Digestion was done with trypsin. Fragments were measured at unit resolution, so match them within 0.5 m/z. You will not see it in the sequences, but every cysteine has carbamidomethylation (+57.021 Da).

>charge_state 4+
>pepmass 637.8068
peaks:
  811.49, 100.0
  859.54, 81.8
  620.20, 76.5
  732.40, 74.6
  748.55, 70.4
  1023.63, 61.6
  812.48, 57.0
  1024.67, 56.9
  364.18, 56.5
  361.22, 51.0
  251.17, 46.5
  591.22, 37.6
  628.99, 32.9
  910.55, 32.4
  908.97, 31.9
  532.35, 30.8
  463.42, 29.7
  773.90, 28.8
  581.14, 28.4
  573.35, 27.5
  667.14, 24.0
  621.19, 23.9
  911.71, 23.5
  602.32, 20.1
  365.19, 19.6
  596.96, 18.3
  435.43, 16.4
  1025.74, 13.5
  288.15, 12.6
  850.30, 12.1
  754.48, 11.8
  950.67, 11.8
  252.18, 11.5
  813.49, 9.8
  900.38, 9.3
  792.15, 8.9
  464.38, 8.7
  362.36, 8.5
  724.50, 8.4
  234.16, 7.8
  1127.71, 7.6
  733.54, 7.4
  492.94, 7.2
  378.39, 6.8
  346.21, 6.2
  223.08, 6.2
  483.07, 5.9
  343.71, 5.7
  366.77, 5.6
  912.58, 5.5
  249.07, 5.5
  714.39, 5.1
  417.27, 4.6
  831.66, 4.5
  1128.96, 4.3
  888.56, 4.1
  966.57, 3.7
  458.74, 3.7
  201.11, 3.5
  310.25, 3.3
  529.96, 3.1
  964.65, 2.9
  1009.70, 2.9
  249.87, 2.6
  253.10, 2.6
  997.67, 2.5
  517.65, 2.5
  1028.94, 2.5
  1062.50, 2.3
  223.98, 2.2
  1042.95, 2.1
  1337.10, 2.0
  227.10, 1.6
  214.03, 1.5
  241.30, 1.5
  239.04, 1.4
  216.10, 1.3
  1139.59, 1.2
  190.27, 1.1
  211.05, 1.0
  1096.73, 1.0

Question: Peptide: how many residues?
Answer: Residues: 22.

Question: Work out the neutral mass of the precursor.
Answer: Take the m/z, subtract 1.00728, multiply what remains by 4, and you get 2547.198 Da.

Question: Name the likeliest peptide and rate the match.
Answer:
* SYDRPYDHLENGVNGVTVEDIR: 99%

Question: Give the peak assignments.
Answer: 859.54 (b15²⁺); 732.40 (y6); 251.17 (b2); 908.97 (b16²⁺); 532.35 (y4); 773.90 (b13²⁺); 573.35 (b15³⁺); 602.32 (b5-NH3); 288.15 (y2); 754.48 (a6 or b20³⁺); 950.67 (b17-H2O²⁺); 900.38 (b16-H2O²⁺ or b16-NH3²⁺); 792.15 (b21³⁺); 724.50 (b12²⁺); 733.54 (y6+i); 223.08 (a2); 366.77 (y6²⁺); 714.39 (y6-H2O); 831.66 (y7); 888.56 (y8); 310.25 (b5²⁺)

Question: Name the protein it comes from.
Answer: D-alanine aminotransferase (dat, P63511), residues 118 to 139.

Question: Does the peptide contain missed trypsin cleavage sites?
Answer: Count: 0.